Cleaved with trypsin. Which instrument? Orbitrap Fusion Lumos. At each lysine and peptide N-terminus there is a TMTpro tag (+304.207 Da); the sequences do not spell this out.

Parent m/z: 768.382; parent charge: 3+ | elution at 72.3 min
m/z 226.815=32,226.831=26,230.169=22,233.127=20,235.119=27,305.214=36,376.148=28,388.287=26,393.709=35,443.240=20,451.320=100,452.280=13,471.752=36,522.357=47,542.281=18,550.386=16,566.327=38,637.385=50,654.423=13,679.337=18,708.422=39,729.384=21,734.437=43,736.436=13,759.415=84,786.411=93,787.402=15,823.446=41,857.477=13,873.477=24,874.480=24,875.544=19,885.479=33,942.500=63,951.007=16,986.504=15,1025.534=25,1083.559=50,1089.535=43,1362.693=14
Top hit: FNYGVGM[Oxidation]MPYDADAK (confidence 95%)
Mods: oxidation on M7
Calculated monoisotopic mass: 2302.1259 Da
Intensity explained: 57%
Bonds covered: 14 of 14
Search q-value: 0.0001
Precursor neutral mass: 2302.124 Da
Order not fixed by the main ion series: none
Ions assigned:
451.32 y1+
522.36 y2+
637.39 y3+
708.42 y4+
823.45 y5+
986.50 y6+
1083.56 y7+
542.28 y7++
452.28 b1+
566.33 b2+
729.38 b3+
786.41 b4+
885.48 b5+
942.50 b6+
1089.54 b7+
1025.53 b7-CH4SO+
376.15 internal-PYD
305.21 intact tag